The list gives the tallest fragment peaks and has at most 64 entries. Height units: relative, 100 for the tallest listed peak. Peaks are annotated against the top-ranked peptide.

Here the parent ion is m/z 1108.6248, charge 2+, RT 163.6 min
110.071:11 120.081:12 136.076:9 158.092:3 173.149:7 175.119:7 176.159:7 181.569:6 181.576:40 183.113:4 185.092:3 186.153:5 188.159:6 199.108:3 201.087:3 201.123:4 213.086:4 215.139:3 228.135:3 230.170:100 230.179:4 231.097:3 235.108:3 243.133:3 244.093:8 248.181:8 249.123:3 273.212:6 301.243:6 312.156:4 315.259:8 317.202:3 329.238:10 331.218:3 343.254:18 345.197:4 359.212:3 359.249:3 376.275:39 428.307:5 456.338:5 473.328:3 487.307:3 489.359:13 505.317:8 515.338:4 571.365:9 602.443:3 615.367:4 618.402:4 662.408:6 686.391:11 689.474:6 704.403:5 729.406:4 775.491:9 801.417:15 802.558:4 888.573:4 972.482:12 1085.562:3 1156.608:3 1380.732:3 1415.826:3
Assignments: 376.275 [y1]; 489.359 [y2]; 602.443 [y3]; 689.474 [y4]; 802.558 [y5]; 1415.826 [y11]; 343.254 [b1]; 456.338 [b2]; 571.365 [b3]; 686.391 [b4]; 801.417 [b5]; 972.482 [b7]; 1085.562 [b8]; 1156.608 [b9]; 359.249 [y1-NH3]; 315.259 [a1]; 230.170 [tag ion]
Shortlist:
#1 [+229.1629]-LLDDN[+0.9840]GNIAEELSILK[+229.1629]	almost certain, 99%
Mods: a TMT 6/10/11-plex tag on the N-terminus, deamidation on N5 and a TMT 6/10/11-plex tag on K16
Formula: C92[13C]8H168N20[15N]2O33
Calculated mass: 2215.2353 Da
Error: -0.1 ppm
Matched intensity: 48%
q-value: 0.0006
Source protein: Selenoprotein F (Selenof, Q9ERR7)
Organism: Mus musculus
Neutral mass: 2215.235 Da
Stretches of unproven order: G6-N7

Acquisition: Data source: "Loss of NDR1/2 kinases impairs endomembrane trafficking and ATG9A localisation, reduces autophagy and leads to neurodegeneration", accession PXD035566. The specimen is from Mus musculus. Recorded for this sample: strain: C57BL/6J background; material: hippocampus; time: postnatal day 20; extract: total proteome (phospho-enrichment flow-through), high-pH reversed-phase fraction; tmt mix: 5 control and 5 Ndr1/2 double knockout hippocampi; fraction: high-pH fraction 4. enzyme=trypsin. Recorded with HCD fragmentation (instrument: Orbitrap Eclipse).